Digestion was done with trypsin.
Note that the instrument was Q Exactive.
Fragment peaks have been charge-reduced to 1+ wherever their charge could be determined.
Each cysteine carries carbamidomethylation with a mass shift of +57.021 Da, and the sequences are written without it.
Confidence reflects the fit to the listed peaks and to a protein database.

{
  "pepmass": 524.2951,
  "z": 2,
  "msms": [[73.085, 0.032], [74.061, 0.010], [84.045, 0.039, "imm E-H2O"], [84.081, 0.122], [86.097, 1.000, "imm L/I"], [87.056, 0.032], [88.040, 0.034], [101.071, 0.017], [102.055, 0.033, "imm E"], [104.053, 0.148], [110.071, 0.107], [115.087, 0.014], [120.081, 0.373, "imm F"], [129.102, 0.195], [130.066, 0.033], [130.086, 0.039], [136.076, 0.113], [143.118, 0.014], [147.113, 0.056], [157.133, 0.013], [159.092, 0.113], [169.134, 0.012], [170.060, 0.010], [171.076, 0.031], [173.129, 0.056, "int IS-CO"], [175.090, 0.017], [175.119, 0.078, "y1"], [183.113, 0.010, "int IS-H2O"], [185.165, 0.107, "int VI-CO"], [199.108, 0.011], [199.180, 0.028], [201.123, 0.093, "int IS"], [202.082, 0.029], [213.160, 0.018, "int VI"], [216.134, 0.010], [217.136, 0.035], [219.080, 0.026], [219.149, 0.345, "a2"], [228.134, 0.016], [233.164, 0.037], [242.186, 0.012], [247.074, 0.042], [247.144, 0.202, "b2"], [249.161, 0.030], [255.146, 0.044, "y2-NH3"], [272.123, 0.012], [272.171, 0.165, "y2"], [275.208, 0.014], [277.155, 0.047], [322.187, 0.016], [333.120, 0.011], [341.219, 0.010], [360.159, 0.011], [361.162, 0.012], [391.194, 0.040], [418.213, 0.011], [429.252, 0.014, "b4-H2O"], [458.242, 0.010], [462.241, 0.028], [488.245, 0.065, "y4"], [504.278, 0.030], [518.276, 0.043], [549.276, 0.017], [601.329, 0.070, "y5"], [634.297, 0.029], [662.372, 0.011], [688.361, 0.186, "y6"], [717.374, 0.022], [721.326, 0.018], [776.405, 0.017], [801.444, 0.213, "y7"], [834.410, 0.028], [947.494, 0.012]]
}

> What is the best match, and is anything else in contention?
FVISLSEPR - confident

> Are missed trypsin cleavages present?
No.

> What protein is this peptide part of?
Aspartate--tRNA ligase, cytoplasmic (NEMVEDRAFT_v1g205625, A7S265), residues 152 to 160.

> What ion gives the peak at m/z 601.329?
The annotation at m/z 601.329 is y5, which stands for the last 5 residues (LSEPR), charge 1+.

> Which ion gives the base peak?
Identity of m/z 86.097: imm L/I - the immonium ion of leucine or isoleucine.